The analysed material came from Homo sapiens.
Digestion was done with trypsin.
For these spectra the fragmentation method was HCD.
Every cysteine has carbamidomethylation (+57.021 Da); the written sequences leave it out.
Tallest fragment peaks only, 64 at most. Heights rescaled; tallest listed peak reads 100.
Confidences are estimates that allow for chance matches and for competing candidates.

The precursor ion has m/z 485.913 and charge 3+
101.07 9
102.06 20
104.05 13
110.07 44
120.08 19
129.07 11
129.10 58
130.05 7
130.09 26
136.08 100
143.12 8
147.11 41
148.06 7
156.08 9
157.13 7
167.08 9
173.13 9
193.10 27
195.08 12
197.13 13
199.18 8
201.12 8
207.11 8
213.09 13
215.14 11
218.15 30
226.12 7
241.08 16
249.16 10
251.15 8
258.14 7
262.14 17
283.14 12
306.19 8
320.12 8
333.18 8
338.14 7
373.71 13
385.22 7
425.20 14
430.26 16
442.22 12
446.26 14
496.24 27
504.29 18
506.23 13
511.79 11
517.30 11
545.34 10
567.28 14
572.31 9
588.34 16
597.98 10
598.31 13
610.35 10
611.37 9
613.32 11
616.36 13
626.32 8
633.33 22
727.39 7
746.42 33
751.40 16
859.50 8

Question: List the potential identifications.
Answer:
  KDHAEMQAVIDAK (very high, 99%)

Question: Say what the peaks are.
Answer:
101.07 Imm-Q
102.06 Imm-E
104.05 Imm-M
110.07 Imm-H
129.10 y1-H2O
130.09 y1-NH3
147.11 y1
201.12 y2-NH3
218.15 y2
226.12 b2-H2O
333.18 y3
446.26 y4
545.34 y5
616.36 y6
727.39 y7-NH3

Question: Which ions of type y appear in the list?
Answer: y1, y2, y3, y4, y5 and y6.

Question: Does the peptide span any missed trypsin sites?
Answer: The count is 1, after K1.